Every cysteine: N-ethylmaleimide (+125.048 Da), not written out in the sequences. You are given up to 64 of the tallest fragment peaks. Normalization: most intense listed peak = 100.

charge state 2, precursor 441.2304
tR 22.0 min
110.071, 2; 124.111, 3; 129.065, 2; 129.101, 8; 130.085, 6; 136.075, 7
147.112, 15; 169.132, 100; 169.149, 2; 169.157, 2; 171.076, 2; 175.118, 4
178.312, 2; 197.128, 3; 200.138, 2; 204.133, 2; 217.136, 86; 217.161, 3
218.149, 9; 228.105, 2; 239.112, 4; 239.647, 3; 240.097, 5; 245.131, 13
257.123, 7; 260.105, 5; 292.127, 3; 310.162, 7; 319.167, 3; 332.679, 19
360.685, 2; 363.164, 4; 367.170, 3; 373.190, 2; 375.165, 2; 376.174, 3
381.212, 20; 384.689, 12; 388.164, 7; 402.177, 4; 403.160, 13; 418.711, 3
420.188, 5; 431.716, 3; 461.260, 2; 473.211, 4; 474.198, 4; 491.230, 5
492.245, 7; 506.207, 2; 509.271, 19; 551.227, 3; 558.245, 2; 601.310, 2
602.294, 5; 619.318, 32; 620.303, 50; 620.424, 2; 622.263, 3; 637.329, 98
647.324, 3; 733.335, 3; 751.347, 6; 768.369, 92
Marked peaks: 147.11 -> y1, 218.15 -> y2, 381.21 -> y3, 509.27 -> y4, 637.33 -> y5, 319.17 -> y5²⁺, 768.37 -> y6, 384.69 -> y6²⁺, 245.13 -> b2, 373.19 -> b3, 129.10 -> y1-H2O, 130.09 -> y1-NH3, 200.14 -> y2-H2O, 492.25 -> y4-NH3, 620.30 -> y5-NH3, 751.35 -> y6-NH3, 376.17 -> y6-NH3²⁺, 217.14 -> a2, 257.12 -> internal QQ, 260.11 -> internal MQ, 292.13 -> internal QY, 363.16 -> internal QYA, 388.16 -> internal MQQ, 420.19 -> internal QQY, 551.23 -> internal MQQY, 136.08 -> imm. Y
Proposed peptides:
1. LMQQYAK (99%)
Calculated monoisotopic mass: 880.4477 Da | Precursor error: -1.6 ppm | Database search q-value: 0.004 | Neutral mass: 880.446 Da | Cleavage: one end was not made by the enzyme

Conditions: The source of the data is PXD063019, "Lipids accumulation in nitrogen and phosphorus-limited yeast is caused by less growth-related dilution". The study covers Yarrowia lipolytica and Rhodotorula toruloides. Recorded for this sample: strain: IFO0880; material: cells; method: label-free data-dependent acquisition, Orbitrap Fusion Lumos. Proteins were digested with trypsin. Precursor fragmentation: HCD.